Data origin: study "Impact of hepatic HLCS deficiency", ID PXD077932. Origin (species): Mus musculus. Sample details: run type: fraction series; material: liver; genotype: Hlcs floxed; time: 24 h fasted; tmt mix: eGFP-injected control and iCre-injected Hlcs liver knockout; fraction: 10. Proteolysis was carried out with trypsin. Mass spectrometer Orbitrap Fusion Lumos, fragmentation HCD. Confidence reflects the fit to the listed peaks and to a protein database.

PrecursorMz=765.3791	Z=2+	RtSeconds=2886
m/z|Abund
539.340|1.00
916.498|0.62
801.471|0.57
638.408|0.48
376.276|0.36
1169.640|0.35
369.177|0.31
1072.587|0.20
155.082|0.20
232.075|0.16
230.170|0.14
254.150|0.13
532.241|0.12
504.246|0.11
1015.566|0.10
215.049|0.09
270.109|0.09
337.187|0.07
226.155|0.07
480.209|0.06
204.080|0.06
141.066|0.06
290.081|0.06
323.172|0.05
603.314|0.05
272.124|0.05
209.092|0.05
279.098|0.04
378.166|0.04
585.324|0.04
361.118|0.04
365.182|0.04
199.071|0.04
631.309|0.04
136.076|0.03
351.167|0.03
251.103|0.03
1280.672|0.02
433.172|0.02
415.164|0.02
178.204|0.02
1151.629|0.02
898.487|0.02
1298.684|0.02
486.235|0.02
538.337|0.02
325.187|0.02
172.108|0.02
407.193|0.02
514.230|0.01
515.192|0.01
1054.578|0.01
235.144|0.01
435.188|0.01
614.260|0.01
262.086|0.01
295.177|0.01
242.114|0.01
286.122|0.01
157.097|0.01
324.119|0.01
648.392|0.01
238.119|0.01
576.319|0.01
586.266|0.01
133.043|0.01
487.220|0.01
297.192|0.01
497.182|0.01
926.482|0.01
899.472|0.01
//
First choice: AC(cam)EPGVDYVYK(tmt)
Probability correct: 99%
Alternative assignments: none in contention
Mods: carbamidomethylation on C2 and a TMT 6/10/11-plex tag on K11
Formula: C66[13C]4H105N14[15N]O21S
Theoretical neutral mass: 1528.7435 Da
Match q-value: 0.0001
Residues the ladder does not order: A1-C2
Fragment matches: y2 at 539.340; y5 at 916.498; y4 at 801.471; y3 at 638.408; y1 at 376.276; y8 at 1169.640; int(PGVD) at 369.177; y7 at 1072.587; int(PG) at 155.082; b2 at 232.075; tag ion at 230.170; int(PGV) at 254.150; int(PGVDY) at 532.241; y6 at 1015.566; a2 at 204.080; int(C(cam)E) at 290.081; int(GVD) at 272.124; int(DY) at 279.098; int(VDY) at 378.166; y8++ at 585.324; b3 at 361.118; int(PGVDYV) at 631.309; imm Y at 136.076; int(DY-CO) at 251.103; y9-H2O at 1280.672; y8-H2O at 1151.629; y5-H2O at 898.487; y9 at 1298.684; b5 at 515.192; y7-H2O at 1054.578; int(GVDY) at 435.188; b6 at 614.260; int(C(cam)E-CO) at 262.086; int(GV) at 157.097; y8-H2O++ at 576.319; a6 at 586.266; imm C(cam) at 133.043; b5-H2O at 497.182; y5-NH3 at 899.472